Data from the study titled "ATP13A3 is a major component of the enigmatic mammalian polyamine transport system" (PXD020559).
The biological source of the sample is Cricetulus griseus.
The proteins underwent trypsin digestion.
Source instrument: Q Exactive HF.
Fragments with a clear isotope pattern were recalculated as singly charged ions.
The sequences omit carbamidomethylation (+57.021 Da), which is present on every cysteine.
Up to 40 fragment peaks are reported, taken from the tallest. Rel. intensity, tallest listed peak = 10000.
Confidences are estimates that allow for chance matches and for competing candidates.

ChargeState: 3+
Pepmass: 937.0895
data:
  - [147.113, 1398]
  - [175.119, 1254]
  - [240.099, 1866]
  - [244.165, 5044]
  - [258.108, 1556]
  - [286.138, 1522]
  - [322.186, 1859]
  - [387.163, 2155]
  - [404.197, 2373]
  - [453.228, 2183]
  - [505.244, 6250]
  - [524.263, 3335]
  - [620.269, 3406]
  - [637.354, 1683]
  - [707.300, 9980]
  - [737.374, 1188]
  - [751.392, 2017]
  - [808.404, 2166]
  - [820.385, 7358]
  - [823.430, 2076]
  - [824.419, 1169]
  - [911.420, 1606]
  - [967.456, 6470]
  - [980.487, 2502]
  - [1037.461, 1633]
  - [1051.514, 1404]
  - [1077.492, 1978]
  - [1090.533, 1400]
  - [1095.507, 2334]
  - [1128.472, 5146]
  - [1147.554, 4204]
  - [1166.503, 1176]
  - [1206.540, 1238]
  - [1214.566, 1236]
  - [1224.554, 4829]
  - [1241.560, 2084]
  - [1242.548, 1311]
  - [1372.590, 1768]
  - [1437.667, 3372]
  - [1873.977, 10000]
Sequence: AIHMALNCCGLMGGVEQFISDTCPK (0.99)
Theoretical neutral mass: 2808.2526 Da | Mass error: -2.1 ppm | Matched intensity: 70% | Backbone bonds with an ion: 19 of 24 | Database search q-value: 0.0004 | Protein match: Tetraspanin (Cd9, A0A061I020) | Residues: 143-167 | Protein's organism: Cricetulus griseus | Precursor neutral mass: 2808.247 Da
Assigned peaks: 707.300 = y6, 820.385 = y7, 967.456 = y8, 505.244 = y4, 1128.472 = b10, 244.165 = y2, 1224.554 = y10, 620.269 = y5, 1437.667 = y13, 524.263 = b5, 404.197 = y3, 1095.507 = y9, 453.228 = b4, 1241.560 = b11, 751.392 = b7, 1077.492 = y9-18, 240.099 = int. EQ-18, 322.186 = b3, 1372.590 = b12, 637.354 = b6, 911.420 = b8, 258.108 = int. EQ, 286.138 = int. GVE, 147.113 = y1, 1206.540 = y10-18